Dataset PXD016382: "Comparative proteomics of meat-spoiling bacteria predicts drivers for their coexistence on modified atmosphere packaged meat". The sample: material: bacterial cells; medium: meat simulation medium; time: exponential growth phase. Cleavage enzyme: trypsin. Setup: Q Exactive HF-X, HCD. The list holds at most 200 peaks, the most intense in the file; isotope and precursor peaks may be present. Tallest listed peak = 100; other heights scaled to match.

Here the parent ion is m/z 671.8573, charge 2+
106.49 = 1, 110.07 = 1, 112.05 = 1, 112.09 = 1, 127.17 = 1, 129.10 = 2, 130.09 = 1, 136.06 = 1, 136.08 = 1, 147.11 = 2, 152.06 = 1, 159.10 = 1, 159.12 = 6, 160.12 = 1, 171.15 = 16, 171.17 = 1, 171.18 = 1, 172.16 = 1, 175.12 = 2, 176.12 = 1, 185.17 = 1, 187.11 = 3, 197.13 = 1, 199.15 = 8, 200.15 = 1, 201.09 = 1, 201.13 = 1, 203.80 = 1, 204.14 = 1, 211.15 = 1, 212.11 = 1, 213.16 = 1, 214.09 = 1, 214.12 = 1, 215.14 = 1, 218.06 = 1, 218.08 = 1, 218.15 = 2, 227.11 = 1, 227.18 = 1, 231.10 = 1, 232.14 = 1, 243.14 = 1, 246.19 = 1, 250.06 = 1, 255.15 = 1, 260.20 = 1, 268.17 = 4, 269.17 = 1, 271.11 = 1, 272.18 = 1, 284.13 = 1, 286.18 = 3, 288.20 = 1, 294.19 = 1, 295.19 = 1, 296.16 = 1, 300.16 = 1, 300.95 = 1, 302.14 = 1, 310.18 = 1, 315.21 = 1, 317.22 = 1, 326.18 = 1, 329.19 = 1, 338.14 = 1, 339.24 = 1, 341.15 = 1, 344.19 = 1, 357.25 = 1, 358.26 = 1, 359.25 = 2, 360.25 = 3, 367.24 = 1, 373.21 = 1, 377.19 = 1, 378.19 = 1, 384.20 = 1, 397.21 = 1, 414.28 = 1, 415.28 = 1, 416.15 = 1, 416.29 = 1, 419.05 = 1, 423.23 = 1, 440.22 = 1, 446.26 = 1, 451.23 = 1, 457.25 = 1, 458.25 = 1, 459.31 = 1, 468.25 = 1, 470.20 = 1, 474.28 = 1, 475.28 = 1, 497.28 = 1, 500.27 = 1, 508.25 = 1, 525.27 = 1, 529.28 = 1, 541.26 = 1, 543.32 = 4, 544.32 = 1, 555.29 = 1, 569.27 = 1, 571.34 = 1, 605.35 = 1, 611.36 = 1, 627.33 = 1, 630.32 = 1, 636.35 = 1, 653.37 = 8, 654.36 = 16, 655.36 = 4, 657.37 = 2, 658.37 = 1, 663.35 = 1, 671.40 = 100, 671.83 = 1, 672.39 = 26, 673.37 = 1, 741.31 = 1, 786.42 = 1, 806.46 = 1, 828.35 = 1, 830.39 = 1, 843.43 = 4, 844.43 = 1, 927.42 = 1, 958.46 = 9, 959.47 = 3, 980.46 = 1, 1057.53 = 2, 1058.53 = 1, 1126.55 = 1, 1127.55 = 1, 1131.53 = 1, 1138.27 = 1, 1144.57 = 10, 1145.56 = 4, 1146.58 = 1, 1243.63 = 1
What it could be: {"VVSVN[Deamidated]GENPEVAK": "99%"}
Mods: deamidation on N5
Calculated monoisotopic mass: 1341.6776 Da
Precursor error: +16.7 ppm
Share of listed intensity explained: 33%
Cleavages seen: 12 of 12
Taxon: Brochothrix thermosphacta
Precursor neutral mass: 1341.700 Da
Assignments:
a2+ 171.15
y11+ 1144.57
y9+ 958.46
b2+ 199.15
internal VS-CO 159.12
y11+ isotope 1145.56
b3-H2O+ 268.17
y8+ 843.43
y5+ 543.32
internal VS 187.11
b3+ 286.18
y9+ isotope 959.47
y1+ 147.11
y10+ 1057.53
y2+ 218.15
y6+ 657.37
y1-H2O+ 129.10
y8+ isotope 844.43
y3+ 317.22
y4+ 446.26
internal SVN[Deamidated] 302.14
b4-H2O+ 367.24
y10+ isotope 1058.53
y1-NH3+ 130.09
y5+ isotope 544.32
internal PEVA 397.21
a2+ isotope 172.16
internal PE 227.11
b2+ isotope 200.15
y2-NH3+ 201.13
y11-H2O+ 1126.55
internal PEV 326.18
y6+ isotope 658.37
y12+ 1243.63
internal NP 212.11
internal SVN[Deamidated]-H2O 284.13
y7+ 786.42
internal N[Deamidated]GEN 416.15
parent-NH3++ 663.35
b3-H2O+ isotope 269.17
internal NPEV 440.22
internal EVA 300.16
y11-H2O+ isotope 1127.55
y6++ 329.19
internal ENP 341.15
internal VS-CO isotope 160.12